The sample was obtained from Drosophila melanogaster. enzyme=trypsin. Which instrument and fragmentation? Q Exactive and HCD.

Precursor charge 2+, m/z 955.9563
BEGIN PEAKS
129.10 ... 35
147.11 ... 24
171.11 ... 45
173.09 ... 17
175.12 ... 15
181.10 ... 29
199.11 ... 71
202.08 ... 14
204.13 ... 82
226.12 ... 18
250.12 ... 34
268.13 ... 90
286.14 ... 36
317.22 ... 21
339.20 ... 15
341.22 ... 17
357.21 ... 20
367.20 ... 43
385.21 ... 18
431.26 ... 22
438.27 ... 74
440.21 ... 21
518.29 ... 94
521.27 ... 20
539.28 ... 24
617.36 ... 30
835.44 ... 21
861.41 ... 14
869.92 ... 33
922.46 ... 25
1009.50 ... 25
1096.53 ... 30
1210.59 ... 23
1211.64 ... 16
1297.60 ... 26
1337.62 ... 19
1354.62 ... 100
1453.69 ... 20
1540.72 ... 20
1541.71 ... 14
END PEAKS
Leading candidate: ATPTSVGSNSSSSMVSNIGK (prob. 99%)
Modified residues: none | Calculated monoisotopic mass: 1909.9051 Da | Precursor mass error: -3.7 ppm | Cleavages seen: 15 of 19 | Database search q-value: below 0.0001 | Source protein: ENL/AF9-related, isoform B (ear, A0A0B4KG69) | Residues: 451-470 | Taxon: Drosophila melanogaster | Stretches of unproven order: A1-T2, P3-T4, S8-N9, S13-M14
Peak assignments:
BEGIN PEAKS
129.10 ... 35 [y_1-H2O]
147.11 ... 24 [y_1]
171.11 ... 45 [internal IG]
173.09 ... 17 [b_2]
175.12 ... 15 [?]
181.10 ... 29 [internal TP-H2O]
199.11 ... 71 [internal TP]
202.08 ... 14 [internal SN]
204.13 ... 82 [y_2]
226.12 ... 18 [?]
250.12 ... 34 [?]
268.13 ... 90 [internal PTS-H2O]
286.14 ... 36 [internal PTS]
317.22 ... 21 [y_3]
339.20 ... 15 [?]
341.22 ... 17 [?]
357.21 ... 20 [?]
367.20 ... 43 [?]
385.21 ... 18 [internal PTSV]
431.26 ... 22 [y_4]
438.27 ... 74 [?]
440.21 ... 21 [b_5-H2O]
518.29 ... 94 [y_5]
521.27 ... 20 [?]
539.28 ... 24 [b_6-H2O]
617.36 ... 30 [y_6]
835.44 ... 21 [y_8]
861.41 ... 14 [?]
869.92 ... 33 [y_18²⁺]
922.46 ... 25 [y_9]
1009.50 ... 25 [y_10]
1096.53 ... 30 [y_11]
1210.59 ... 23 [?]
1211.64 ... 16 [?]
1297.60 ... 26 [y_13]
1337.62 ... 19 [?]
1354.62 ... 100 [y_14]
1453.69 ... 20 [y_15]
1540.72 ... 20 [y_16]
1541.71 ... 14 [?]
END PEAKS